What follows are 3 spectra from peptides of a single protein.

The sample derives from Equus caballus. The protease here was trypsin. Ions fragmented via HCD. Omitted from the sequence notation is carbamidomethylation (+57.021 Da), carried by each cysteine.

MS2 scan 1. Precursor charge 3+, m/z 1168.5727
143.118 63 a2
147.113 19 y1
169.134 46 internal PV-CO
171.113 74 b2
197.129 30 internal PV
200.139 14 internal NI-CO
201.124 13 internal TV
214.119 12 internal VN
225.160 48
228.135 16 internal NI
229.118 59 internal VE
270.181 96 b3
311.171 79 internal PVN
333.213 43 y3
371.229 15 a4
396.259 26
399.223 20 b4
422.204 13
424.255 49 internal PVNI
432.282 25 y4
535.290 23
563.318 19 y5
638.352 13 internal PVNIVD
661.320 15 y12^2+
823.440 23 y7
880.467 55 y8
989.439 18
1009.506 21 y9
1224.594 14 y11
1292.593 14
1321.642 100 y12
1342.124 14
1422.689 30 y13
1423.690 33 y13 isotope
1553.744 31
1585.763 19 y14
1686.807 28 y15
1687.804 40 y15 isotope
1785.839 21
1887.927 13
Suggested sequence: GLVEPVNIVDNGDGTHTVTYTPSQEGPYMVSVK
Match confidence: 0.99

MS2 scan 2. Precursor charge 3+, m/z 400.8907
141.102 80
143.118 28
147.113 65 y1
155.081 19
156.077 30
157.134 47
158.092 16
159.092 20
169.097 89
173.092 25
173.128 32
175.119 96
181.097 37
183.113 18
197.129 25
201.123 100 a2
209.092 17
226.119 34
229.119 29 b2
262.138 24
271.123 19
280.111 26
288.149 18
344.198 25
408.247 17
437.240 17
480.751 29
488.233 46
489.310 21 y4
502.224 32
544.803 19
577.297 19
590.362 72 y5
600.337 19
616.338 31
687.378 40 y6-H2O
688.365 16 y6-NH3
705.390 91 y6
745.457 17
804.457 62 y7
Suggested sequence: VEPAVDTSRVK
Match confidence: 0.99

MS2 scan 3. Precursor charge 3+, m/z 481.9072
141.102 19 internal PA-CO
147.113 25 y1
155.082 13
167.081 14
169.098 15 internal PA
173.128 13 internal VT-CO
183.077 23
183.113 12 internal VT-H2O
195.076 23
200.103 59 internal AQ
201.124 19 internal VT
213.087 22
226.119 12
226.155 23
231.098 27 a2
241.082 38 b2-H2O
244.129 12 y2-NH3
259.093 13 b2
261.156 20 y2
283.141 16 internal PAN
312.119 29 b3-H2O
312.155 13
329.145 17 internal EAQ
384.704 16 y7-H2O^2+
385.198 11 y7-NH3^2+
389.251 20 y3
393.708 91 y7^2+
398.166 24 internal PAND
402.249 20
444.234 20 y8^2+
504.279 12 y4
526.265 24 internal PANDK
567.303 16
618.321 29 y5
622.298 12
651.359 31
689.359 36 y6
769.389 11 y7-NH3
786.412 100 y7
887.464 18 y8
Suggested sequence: EEAQVTPANDKNK
Match confidence: 0.99

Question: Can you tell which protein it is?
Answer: Filamin B (FLNB, A0A5F5PVA4).